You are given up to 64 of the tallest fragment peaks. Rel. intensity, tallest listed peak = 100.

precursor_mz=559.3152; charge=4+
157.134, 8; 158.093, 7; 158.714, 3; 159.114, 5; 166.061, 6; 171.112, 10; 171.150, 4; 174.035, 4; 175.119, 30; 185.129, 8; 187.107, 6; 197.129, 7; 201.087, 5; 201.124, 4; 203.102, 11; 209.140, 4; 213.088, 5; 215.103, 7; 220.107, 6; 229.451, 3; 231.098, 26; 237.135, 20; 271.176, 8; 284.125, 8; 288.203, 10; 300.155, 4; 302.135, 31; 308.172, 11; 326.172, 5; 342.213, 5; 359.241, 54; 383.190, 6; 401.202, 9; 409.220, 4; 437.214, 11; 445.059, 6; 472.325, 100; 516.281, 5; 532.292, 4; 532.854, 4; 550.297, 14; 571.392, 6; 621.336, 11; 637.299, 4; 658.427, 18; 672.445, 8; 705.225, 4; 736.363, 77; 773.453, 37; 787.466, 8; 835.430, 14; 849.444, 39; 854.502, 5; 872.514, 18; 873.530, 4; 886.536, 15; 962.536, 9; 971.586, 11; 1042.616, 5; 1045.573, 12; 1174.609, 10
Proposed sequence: VHAELADILTEAVVDSVLAIR
Confidence: firm
Runners-up: none close
Mods: none
Elemental formula: C99H168N26O32
Error: -0.0 ppm
Bonds covered: 19 of 20
Residues the ladder does not order: V1-H2
Annotated peaks:
157.134  internal LA-CO
158.093  y(1)-NH3+
159.114  internal SV-CO
171.112  internal AV
175.119  y(1)+
185.129  internal LA
187.107  internal SV
201.087  internal AE
203.102  internal TE-CO
209.140  a(2)+
213.088  internal TE-H2O
215.103  internal VD
231.098  internal TE
237.135  b(2)+
271.176  y(2)-NH3+
284.125  internal TEA-H2O
288.203  y(2)+
300.155  internal LAD
302.135  internal TEA
308.172  b(3)+
342.213  y(3)-NH3+
359.241  y(3)+
401.202  internal TEAV
409.220  a(4)+
437.214  b(4)+
472.325  y(4)+
532.292  b(10)++
550.297  b(5)+
571.392  y(5)+
621.336  b(6)+
658.427  y(6)+
736.363  b(7)+
773.453  y(7)+
849.444  b(8)+
854.502  y(8)-H2O+
872.514  y(8)+
962.536  b(9)+
971.586  y(9)+
1042.616  y(10)+
1045.573  b(10)-H2O+
1174.609  b(11)-H2O+

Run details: In terms of species, the sample is from Mus musculus. Conditions of this sample: material: testis; genotype: wild type; extract: PDCD5 immunoprecipitate. The proteins underwent trypsin digestion. Source instrument: Q Exactive Plus. Processing: isotope clusters collapsed and converted to charge 1; other peaks left as measured.